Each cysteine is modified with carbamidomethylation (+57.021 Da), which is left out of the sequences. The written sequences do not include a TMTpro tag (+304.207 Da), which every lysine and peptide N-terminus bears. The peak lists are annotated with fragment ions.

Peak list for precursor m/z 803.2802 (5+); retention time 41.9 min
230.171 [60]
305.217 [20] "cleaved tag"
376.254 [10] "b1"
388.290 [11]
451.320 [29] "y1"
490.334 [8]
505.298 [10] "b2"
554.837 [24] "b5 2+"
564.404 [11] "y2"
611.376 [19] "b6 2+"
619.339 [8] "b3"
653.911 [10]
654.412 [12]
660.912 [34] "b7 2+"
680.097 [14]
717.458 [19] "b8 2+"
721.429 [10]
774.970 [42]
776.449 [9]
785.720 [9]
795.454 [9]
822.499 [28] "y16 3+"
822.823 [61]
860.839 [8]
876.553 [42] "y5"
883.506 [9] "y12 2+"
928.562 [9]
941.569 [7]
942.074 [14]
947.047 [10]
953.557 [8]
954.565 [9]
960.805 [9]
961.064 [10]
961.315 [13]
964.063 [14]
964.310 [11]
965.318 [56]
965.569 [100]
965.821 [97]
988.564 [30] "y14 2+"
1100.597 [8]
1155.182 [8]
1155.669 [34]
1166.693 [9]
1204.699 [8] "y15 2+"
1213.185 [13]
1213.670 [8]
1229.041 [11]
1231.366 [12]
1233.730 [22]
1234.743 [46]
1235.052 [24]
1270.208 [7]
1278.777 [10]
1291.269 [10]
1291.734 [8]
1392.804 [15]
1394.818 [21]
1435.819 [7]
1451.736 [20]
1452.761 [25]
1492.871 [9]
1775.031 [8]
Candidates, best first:
- AENGKLVINGKPITIFQERDPTNIK, high
Mods: only the fixed ones
Molecular formula: C156[13C]28H307N39[15N]8O50
Precursor mass error: +0.5 ppm
Explained intensity: 24%
Backbone bonds with an ion: 14 of 24
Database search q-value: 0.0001
Order not fixed by the main ion series: G4-K5, P12-I13, T14-D20, P21-N23

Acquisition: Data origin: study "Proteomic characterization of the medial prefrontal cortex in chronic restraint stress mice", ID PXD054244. Origin (species): Mus musculus. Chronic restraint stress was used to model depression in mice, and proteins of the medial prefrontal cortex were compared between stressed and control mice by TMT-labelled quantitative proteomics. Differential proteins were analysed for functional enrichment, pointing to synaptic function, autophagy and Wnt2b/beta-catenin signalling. Sample details: material: medial prefrontal cortex. Cleaved with trypsin. Tandem mass spectra were obtained on Orbitrap Fusion Lumos.